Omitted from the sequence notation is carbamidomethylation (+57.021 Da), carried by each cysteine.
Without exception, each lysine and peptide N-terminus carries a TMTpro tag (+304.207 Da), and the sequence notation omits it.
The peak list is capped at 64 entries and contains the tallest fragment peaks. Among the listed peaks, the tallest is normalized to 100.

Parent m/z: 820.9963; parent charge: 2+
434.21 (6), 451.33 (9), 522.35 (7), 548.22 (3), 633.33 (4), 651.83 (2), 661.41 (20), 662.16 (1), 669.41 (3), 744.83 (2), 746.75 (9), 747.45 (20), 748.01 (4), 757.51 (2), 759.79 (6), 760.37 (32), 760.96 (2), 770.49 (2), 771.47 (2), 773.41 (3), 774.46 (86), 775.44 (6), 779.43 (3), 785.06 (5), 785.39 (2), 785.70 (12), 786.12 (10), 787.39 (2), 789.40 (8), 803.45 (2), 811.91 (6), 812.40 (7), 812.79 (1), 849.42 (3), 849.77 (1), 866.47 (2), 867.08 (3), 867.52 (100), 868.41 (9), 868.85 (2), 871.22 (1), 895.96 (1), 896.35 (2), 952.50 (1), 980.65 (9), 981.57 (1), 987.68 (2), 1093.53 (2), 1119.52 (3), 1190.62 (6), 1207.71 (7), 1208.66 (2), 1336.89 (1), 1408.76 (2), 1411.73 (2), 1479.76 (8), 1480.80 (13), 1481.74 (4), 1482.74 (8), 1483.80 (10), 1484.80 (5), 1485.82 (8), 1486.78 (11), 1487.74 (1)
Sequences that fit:
1) ENLIPTFAK, 99%
Mods: only the fixed ones
Molecular formula: C64[13C]14H127N13[15N]4O20
Theoretical neutral mass: 1639.9794 Da
Mass error: -0.8 ppm
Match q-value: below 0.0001
From protein: Putative secreted solute-binding protein (KY5_6176, A0A291QI87)
Precursor neutral mass: 1639.978 Da
Stretches of unproven order: P5-T6
Ions assigned:
434.21 6 ?
451.33 9 y1
522.35 7 y2
548.22 3 b2
633.33 4 a3
651.83 2 ?
661.41 20 b3
662.16 1 ?
669.41 3 y3
744.83 2 ?
746.75 9 ?
747.45 20 ?
748.01 4 ?
757.51 2 ?
759.79 6 ?
760.37 32 ?
760.96 2 ?
770.49 2 ?
771.47 2 ?
773.41 3 ?
774.46 86 b4
775.44 6 b4 13C
779.43 3 ?
785.06 5 ?
785.39 2 ?
785.70 12 ?
786.12 10 ?
787.39 2 ?
789.40 8 ?
803.45 2 ?
811.91 6 precursor-18^2
812.40 7 ?
812.79 1 ?
849.42 3 y5-18
849.77 1 ?
866.47 2 ?
867.08 3 ?
867.52 100 y5
868.41 9 y5 13C
868.85 2 ?
871.22 1 ?
895.96 1 ?
896.35 2 ?
952.50 1 ?
980.65 9 y6
981.57 1 y6 13C
987.68 2 ?
1093.53 2 ?
1119.52 3 b7
1190.62 6 ?
1207.71 7 y8
1208.66 2 y8 13C
1336.89 1 ?
1408.76 2 ?
1411.73 2 ?
1479.76 8 ?
1480.80 13 ?
1481.74 4 ?
1482.74 8 ?
1483.80 10 ?
1484.80 5 ?
1485.82 8 ?
1486.78 11 ?
1487.74 1 ?

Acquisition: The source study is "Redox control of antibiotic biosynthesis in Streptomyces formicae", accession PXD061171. The sample material stems from Streptomyces formicae. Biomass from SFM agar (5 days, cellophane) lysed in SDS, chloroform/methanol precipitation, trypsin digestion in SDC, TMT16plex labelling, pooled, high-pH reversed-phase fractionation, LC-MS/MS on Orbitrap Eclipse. Cleaved with trypsin. Spectra were recorded on Orbitrap Eclipse using CID fragmentation. Fragment m/z values are accurate only to about 0.5.